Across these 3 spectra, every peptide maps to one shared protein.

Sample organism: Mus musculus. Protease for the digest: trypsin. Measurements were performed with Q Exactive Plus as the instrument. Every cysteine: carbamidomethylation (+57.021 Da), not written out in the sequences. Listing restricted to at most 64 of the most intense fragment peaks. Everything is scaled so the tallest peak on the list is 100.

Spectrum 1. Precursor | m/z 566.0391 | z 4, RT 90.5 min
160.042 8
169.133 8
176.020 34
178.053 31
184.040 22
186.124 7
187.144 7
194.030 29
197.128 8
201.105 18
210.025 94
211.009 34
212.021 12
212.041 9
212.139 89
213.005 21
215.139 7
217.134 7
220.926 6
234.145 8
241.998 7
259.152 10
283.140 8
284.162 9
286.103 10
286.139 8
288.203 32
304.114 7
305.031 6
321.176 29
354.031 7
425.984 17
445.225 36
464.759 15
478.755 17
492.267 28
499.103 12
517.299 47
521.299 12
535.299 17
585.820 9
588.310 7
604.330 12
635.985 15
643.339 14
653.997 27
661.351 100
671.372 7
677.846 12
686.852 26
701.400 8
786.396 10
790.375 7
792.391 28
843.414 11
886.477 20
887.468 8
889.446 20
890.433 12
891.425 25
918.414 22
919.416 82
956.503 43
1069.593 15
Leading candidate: GKEKEVDGLLTSDPMGSPVSSK
Conf.: 99%
Fragment assignments:
160.042 8 ?
169.133 8 ?
176.020 34 ?
178.053 31 ?
184.040 22 ?
186.124 7 b2
187.144 7 ?
194.030 29 ?
197.128 8 ?
201.105 18 ?
210.025 94 ?
211.009 34 ?
212.021 12 ?
212.041 9 ?
212.139 89 ?
213.005 21 ?
215.139 7 ?
217.134 7 ?
220.926 6 ?
234.145 8 y2
241.998 7 ?
259.152 10 y5++
283.140 8 ?
284.162 9 int SPV
286.103 10 int TSD-H2O
286.139 8 int DGL
288.203 32 ?
304.114 7 int TSD
305.031 6 ?
321.176 29 y3
354.031 7 ?
425.984 17 ?
445.225 36 y9++
464.759 15 ?
478.755 17 b9++
492.267 28 ?
499.103 12 ?
517.299 47 y5
521.299 12 ?
535.299 17 b10++
585.820 9 b11++
588.310 7 ?
604.330 12 y6
635.985 15 ?
643.339 14 y7-H2O
653.997 27 ?
661.351 100 y7
671.372 7 b6
677.846 12 b13-H2O++
686.852 26 b13++
701.400 8 ?
786.396 10 b7
790.375 7 ?
792.391 28 y8
843.414 11 b8
886.477 20 ?
887.468 8 ?
889.446 20 y9
890.433 12 ?
891.425 25 ?
918.414 22 ?
919.416 82 ?
956.503 43 b9
1069.593 15 b10

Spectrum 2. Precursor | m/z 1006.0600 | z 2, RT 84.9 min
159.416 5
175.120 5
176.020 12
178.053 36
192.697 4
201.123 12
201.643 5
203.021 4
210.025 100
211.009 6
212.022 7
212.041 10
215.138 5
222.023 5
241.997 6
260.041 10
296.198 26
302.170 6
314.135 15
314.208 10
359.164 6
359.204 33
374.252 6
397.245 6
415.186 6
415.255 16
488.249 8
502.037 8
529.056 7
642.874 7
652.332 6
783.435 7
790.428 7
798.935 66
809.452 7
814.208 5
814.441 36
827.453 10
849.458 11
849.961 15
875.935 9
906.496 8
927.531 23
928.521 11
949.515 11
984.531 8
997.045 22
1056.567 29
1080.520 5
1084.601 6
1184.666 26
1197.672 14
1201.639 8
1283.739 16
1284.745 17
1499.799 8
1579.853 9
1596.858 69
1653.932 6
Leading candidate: LSLTPTDVKELPTKEPSR
Conf.: 99%
Fragment assignments:
159.416 5 ?
175.120 5 y1
176.020 12 ?
178.053 36 ?
192.697 4 ?
201.123 12 b2
201.643 5 ?
203.021 4 ?
210.025 100 ?
211.009 6 ?
212.022 7 ?
212.041 10 ?
215.138 5 int LT
222.023 5 ?
241.997 6 ?
260.041 10 ?
296.198 26 b3-H2O
302.170 6 int SLT
314.135 15 int PTD
314.208 10 b3
359.164 6 ?
359.204 33 y3
374.252 6 ?
397.245 6 b4-H2O
415.186 6 int TPTD
415.255 16 b4
488.249 8 y4
502.037 8 ?
529.056 7 ?
642.874 7 ?
652.332 6 ?
783.435 7 ?
790.428 7 y14-NH3++
798.935 66 y14++
809.452 7 b8-H2O
814.208 5 ?
814.441 36 y7
827.453 10 b8
849.458 11 y15++
849.961 15 y15++ isotope
875.935 9 ?
906.496 8 ?
927.531 23 y8
928.521 11 ?
949.515 11 y17++
984.531 8 ?
997.045 22 prec-H2O++
1056.567 29 y9
1080.520 5 ?
1084.601 6 b10
1184.666 26 y10
1197.672 14 b11
1201.639 8 ?
1283.739 16 y11
1284.745 17 y11 isotope
1499.799 8 y13
1579.853 9 y14-NH3
1596.858 69 y14
1653.932 6 ?

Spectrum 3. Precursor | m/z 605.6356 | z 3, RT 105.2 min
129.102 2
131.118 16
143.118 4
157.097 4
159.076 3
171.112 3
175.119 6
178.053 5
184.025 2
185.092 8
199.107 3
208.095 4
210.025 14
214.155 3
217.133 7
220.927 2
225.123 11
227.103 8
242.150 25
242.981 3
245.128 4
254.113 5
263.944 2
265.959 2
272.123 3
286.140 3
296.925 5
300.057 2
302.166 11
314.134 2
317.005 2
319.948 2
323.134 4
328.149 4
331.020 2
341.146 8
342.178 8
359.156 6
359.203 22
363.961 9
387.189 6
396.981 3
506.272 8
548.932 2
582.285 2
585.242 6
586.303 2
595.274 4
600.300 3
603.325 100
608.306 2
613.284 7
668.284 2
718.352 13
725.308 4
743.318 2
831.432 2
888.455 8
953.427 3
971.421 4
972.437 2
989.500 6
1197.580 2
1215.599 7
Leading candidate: LQPSSSPETGLDPFPSR
Conf.: 99%
Fragment assignments:
129.102 2 ?
131.118 16 ?
143.118 4 int GL-CO
157.097 4 int PS-CO
159.076 3 int TG
171.112 3 int GL
175.119 6 y1
178.053 5 ?
184.025 2 ?
185.092 8 int PS
199.107 3 int PE-CO
208.095 4 ?
210.025 14 ?
214.155 3 a2
217.133 7 ?
220.927 2 ?
225.123 11 b2-NH3
227.103 8 int PE
242.150 25 b2
242.981 3 ?
245.128 4 y2-NH3
254.113 5 int PSS-H2O
263.944 2 ?
265.959 2 ?
272.123 3 int PSS
286.140 3 int GLD
296.925 5 ?
300.057 2 ?
302.166 11 y5++
314.134 2 int SPE
317.005 2 ?
319.948 2 ?
323.134 4 ?
328.149 4 int PET
331.020 2 ?
341.146 8 ?
342.178 8 y3-NH3
359.156 6 int PSSS
359.203 22 y3
363.961 9 ?
387.189 6 int TGLD
396.981 3 ?
506.272 8 y4
548.932 2 ?
582.285 2 b6-H2O
585.242 6 ?
586.303 2 y5-NH3
595.274 4 ?
600.300 3 b6
603.325 100 y5
608.306 2 y11++
613.284 7 int PETGLD
668.284 2 ?
718.352 13 y6
725.308 4 ?
743.318 2 ?
831.432 2 y7
888.455 8 y8
953.427 3 ?
971.421 4 ?
972.437 2 ?
989.500 6 y9
1197.580 2 y11-H2O
1215.599 7 y11

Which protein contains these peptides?
Ataxin-2-like protein (Atxn2l, Q7TQH0).

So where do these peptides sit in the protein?
LSLTPTDVKELPTKEPSR (502-519), LQPSSSPETGLDPFPSR (557-573), GKEKEVDGLLTSDPMGSPVSSK (581-602).

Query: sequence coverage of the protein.
Coverage 5% (57/1049 residues).